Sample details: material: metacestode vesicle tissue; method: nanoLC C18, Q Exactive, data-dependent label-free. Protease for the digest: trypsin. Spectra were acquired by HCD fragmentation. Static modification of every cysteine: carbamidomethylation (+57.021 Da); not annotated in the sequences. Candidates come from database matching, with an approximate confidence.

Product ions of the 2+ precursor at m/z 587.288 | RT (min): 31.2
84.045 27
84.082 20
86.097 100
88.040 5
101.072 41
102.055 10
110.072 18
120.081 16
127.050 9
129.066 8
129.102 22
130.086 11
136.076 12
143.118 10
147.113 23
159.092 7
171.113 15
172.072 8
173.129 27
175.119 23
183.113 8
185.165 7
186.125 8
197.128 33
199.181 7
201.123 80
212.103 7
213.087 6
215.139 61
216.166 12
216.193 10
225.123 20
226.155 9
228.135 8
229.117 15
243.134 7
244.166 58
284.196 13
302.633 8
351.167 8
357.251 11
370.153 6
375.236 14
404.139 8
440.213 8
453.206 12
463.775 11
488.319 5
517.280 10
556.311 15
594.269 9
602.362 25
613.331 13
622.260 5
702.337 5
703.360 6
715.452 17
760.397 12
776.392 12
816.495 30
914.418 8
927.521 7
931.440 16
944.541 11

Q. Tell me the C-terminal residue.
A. The residue is lysine (K).

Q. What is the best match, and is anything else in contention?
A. ELGNGWCLPK (prob. 0.99)

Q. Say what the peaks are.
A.
m/z 84.045: Imm-E-H2O
m/z 84.082: Imm-K-NH3
m/z 86.097: Imm-L/I
m/z 102.055: a1
m/z 129.102: y1-H2O
m/z 130.086: y1-NH3
m/z 147.113: y1
m/z 159.092: Imm-W
m/z 215.139: a2
m/z 225.123: b2-H2O
m/z 226.155: y2-H2O
m/z 243.134: b2
m/z 244.166: y2
m/z 357.251: y3
m/z 404.139: int. GWC
m/z 453.206: b5-H2O
m/z 517.280: y4
m/z 703.360: y5
m/z 914.418: y8-NH3
m/z 931.440: y8